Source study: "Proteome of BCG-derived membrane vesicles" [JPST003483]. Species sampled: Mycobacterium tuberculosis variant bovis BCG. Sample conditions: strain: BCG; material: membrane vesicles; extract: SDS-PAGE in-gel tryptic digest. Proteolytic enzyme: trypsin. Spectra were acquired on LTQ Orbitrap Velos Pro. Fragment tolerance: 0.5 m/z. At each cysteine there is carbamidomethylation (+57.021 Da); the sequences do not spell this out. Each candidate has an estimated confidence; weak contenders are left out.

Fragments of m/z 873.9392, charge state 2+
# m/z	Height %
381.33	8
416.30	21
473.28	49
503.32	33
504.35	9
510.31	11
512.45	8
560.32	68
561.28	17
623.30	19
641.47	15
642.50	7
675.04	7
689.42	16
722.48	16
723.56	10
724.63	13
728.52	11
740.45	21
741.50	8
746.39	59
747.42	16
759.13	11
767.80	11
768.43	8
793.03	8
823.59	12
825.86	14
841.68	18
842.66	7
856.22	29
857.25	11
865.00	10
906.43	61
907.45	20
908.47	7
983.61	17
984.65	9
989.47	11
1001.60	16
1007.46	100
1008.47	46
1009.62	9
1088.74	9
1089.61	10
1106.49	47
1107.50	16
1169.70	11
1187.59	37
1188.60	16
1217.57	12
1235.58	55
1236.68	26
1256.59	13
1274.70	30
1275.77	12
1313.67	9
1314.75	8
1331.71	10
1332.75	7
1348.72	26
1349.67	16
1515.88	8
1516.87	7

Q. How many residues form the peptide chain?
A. 17 amino acid residues.

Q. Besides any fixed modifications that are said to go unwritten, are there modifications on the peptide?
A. No reportable modification.

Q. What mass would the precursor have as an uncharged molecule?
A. From (m/z − 1.00728) × 2 we get 1745.864 Da.

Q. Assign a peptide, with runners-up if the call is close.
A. LVSVIEVTCGESGPSGR
Probability correct: 99%

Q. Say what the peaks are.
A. 1007.46 (y(10)); 560.32 (y(6)); 906.43 (y(9)); 746.39 (y(8)); 1235.58 (y(12)); 473.28 (y(5)); 1106.49 (y(11)); 1008.47 (y(10) iso1); 1187.59 (b(11)); 1274.70 (b(12)); 1236.68 (y(12) iso1); 1348.72 (y(13)); 416.30 (y(4)); 740.45 (b(7)); 907.45 (y(9) iso1); 841.68 (b(8)); 561.28 (y(6) iso1); 983.61 (b(9)-H2O); 1001.60 (b(9)); 722.48 (b(7)-H2O); 1349.67 (y(13) iso1); 689.42 (y(7)); 1188.60 (b(11) iso1); 747.42 (y(8) iso1); 1107.50 (y(11) iso1); 641.47 (b(6)); 1256.59 (b(12)-H2O); 724.63 (y(14) 2+); 1275.77 (b(12) iso1); 823.59 (b(8)-H2O); 1217.57 (y(12)-H2O); 1169.70 (b(11)-H2O); 989.47 (y(10)-H2O); 767.80 (y(15) 2+); 1331.71 (b(13)); 723.56 (b(7)-H2O iso1); 865.00 (p-H2O 2+); 1313.67 (b(13)-H2O); 984.65 (b(9)-H2O iso1); 512.45 (b(5)); 1314.75 (b(13)-H2O iso1); 381.33 (b(4)-H2O); 1515.88 (b(15)); 741.50 (b(7) iso1); 1332.75 (b(13) iso1); 642.50 (b(6) iso1); 842.66 (b(8) iso1); 675.04 (y(13) 2+)

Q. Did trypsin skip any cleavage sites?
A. Zero.